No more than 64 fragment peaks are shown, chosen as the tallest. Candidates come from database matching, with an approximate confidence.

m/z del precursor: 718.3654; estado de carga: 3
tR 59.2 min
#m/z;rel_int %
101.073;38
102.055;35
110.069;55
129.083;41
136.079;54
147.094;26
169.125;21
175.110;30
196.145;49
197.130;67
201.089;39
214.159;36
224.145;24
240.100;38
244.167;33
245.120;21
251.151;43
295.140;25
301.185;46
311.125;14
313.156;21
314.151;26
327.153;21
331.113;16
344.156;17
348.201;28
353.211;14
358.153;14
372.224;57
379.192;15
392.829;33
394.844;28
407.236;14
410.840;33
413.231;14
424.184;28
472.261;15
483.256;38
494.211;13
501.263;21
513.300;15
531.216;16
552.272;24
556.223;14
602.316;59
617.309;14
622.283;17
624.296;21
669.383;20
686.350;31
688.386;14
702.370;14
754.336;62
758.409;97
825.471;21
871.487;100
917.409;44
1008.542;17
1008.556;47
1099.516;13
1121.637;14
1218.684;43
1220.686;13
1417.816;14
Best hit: QLAEQSDYPLHLGVTEAGPK (0.99)
Modified residues: none
Bond coverage: 10 of 19
Species: Corynebacterium glutamicum
Neutral mass: 2152.074 Da
Order not fixed by the main ion series: Q1-Y8, G13-V14, P19-K20
Interpreted peaks: y2 +PK 244.167, y3 +G 301.185, y4 +A 372.224, y5 +E 501.263, y6 +T 602.316, y8 +GV 758.409, y9 +L 871.487, y10 +H 1008.542, y11 +L 1121.637, y12 +P 1218.684, y5-H2O 483.256, b5-H2O 552.272, b7-H2O 754.336, b8-H2O 917.409, a2 214.159, int(PLH) 348.201, Imm-E 102.055, Imm-H 110.069

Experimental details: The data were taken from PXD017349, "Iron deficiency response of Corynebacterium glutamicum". Sample from Corynebacterium glutamicum ATCC 13032. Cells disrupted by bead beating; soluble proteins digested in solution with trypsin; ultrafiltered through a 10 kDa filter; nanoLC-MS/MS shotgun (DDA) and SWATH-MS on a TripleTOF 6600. Sample details: strain: ATCC 13032; genotype: wild type; material: cells; medium: glucose minimal medium; time: late exponential phase; treatment: regular iron; dose: 36 µM iron. The enzyme used for digestion was trypsin. The spectra were recorded on TripleTOF 6600.